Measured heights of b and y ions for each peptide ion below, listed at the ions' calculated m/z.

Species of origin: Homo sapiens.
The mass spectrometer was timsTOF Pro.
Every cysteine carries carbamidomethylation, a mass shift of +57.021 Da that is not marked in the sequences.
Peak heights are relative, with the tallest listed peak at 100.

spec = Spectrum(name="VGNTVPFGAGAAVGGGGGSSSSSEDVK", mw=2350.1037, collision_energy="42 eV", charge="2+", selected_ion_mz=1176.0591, mz=[361.2082,372.1878,471.2562,568.3090,715.3774,900.4574,925.4109,1141.6000], intensity=[54,100,45,35,96,25,62,54], ann=["y3","b4","b5","b6","b7","b10","y9","b13"])

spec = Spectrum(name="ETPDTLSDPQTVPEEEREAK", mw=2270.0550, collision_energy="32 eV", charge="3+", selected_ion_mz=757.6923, mz=[494.2407,543.7749,544.2249,706.8544,744.3410,761.3788,764.3679,807.8839,859.3680,864.4260,914.9498,972.4633,987.4742,1020.9896,1412.7017], intensity=[46,44,37,56,47,38,31,60,25,42,28,42,28,100,23], ann=["y8++","y9++","b5","y12++","b7","y6","y13++","y14++","b8","y15++","y16++","y17++","y8","y18++","y12"])

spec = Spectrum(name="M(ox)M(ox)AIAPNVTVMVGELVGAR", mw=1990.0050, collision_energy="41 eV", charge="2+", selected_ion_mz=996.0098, mz=[295.0781,303.1775,366.1152,479.1992,515.3300,550.2364,701.3940,761.3320,800.4625,860.4005,931.5030,1060.5166,1290.6255,1441.7832,1512.8203], intensity=[65,49,53,61,43,100,44,10,40,4,40,18,4,11,26], ann=["b2","y3","b3","b4","y5","b5","y7","b7","y8","b8","y9","b10","b12","y14","y15"])